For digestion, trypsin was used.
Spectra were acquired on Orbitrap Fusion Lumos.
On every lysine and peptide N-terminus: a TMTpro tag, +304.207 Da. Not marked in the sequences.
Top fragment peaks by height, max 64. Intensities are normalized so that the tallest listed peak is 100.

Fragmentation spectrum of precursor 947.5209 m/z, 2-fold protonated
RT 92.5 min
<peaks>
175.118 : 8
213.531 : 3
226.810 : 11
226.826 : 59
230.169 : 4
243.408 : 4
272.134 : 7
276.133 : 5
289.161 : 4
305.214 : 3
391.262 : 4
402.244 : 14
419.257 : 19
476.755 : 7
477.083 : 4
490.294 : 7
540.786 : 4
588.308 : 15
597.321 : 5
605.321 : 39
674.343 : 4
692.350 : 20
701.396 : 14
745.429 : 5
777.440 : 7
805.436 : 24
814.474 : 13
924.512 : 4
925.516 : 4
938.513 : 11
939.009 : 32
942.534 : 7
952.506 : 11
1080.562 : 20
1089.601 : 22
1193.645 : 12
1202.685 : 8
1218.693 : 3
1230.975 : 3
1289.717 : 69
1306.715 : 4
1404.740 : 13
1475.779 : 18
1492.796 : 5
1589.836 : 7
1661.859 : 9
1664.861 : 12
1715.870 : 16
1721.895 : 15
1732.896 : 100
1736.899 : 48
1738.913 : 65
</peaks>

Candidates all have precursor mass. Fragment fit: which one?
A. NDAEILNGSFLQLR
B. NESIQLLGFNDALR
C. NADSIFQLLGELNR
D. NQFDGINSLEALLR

Choice C, NADSIFQLLGELNR.

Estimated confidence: almost certain
Peak identities:
- y11, 1289.717
- b3, 605.321
- p-NH3(2+), 939.009
- b5, 805.436
- y9, 1089.601
- b7, 1080.562
- b4, 692.350
- b1, 419.257
- y13, 1475.779
- y5, 588.308
- y3, 402.244
- y6, 701.396
- y12, 1404.740
- y7, 814.474
- b8, 1193.645
- p-H2O(2+), 938.513
- b6, 952.506
- y10, 1202.685
- y1, 175.118
- b2, 490.294
- a5, 777.440
- y2-NH3, 272.134
- y8, 942.534
- b11, 1492.796
- int. FQ, 276.133
- b4-H2O, 674.343
- y8-NH3, 925.516
- a6, 924.512
- a1, 391.262
- y2, 289.161
- intact tag, 305.214